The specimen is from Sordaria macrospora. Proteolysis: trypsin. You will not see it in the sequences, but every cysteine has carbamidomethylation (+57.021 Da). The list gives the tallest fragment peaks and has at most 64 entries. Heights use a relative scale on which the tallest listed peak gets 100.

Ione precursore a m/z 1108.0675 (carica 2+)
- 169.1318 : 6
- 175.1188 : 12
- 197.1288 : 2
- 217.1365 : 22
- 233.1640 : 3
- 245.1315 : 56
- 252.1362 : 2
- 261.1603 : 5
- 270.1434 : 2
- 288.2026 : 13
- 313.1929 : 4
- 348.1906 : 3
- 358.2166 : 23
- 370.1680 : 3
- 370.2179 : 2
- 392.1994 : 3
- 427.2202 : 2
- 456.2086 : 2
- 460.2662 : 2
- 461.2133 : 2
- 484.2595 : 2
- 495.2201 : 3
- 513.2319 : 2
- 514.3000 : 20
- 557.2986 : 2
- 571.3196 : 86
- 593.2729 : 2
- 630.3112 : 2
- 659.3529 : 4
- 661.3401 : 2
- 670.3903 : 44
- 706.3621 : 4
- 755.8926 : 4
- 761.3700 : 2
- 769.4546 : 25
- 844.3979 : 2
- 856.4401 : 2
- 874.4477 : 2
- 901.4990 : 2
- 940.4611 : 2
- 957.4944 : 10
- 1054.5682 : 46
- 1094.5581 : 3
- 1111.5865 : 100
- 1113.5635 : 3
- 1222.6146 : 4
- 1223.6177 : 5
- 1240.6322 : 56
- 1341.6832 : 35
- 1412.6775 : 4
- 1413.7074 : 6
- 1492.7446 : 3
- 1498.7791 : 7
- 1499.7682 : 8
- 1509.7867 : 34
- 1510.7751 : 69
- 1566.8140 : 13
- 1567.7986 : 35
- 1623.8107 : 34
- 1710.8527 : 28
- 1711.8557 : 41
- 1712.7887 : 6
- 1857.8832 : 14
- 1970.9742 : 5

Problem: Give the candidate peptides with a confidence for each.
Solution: IMLFSGGPATEGPGMVVGPELR
How sure: 0.99
Also possible: none

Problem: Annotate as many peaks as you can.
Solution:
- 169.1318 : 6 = none
- 175.1188 : 12 = y1
- 197.1288 : 2 = none
- 217.1365 : 22 = a2
- 233.1640 : 3 = internal LF-CO
- 245.1315 : 56 = b2
- 252.1362 : 2 = internal PAT-H2O
- 261.1603 : 5 = internal LF
- 270.1434 : 2 = internal PAT
- 288.2026 : 13 = y2
- 313.1929 : 4 = none
- 348.1906 : 3 = internal LFS
- 358.2166 : 23 = b3
- 370.1680 : 3 = none
- 370.2179 : 2 = none
- 392.1994 : 3 = internal MLF
- 427.2202 : 2 = none
- 456.2086 : 2 = internal PATEG
- 460.2662 : 2 = none
- 461.2133 : 2 = none
- 484.2595 : 2 = internal PGMVV
- 495.2201 : 3 = none
- 513.2319 : 2 = none
- 514.3000 : 20 = y4
- 557.2986 : 2 = none
- 571.3196 : 86 = y5
- 593.2729 : 2 = none
- 630.3112 : 2 = none
- 659.3529 : 4 = none
- 661.3401 : 2 = none
- 670.3903 : 44 = y6
- 706.3621 : 4 = b7
- 755.8926 : 4 = none
- 761.3700 : 2 = none
- 769.4546 : 25 = y7
- 844.3979 : 2 = none
- 856.4401 : 2 = b9-H2O
- 874.4477 : 2 = b9
- 901.4990 : 2 = none
- 940.4611 : 2 = none
- 957.4944 : 10 = b10-H2O
- 1054.5682 : 46 = y10
- 1094.5581 : 3 = y11-NH3
- 1111.5865 : 100 = y11
- 1113.5635 : 3 = none
- 1222.6146 : 4 = y12-H2O
- 1223.6177 : 5 = y12-NH3
- 1240.6322 : 56 = y12
- 1341.6832 : 35 = y13
- 1412.6775 : 4 = none
- 1413.7074 : 6 = none
- 1492.7446 : 3 = y15-NH3
- 1498.7791 : 7 = none
- 1499.7682 : 8 = none
- 1509.7867 : 34 = y15
- 1510.7751 : 69 = none
- 1566.8140 : 13 = y16
- 1567.7986 : 35 = none
- 1623.8107 : 34 = y17
- 1710.8527 : 28 = y18
- 1711.8557 : 41 = y18 M+1
- 1712.7887 : 6 = none
- 1857.8832 : 14 = none
- 1970.9742 : 5 = y20

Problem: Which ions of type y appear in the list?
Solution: y1, y2, y4, y5, y6, y7, y10, y11, y12, y13, y15, y16, y17, y18 and y20.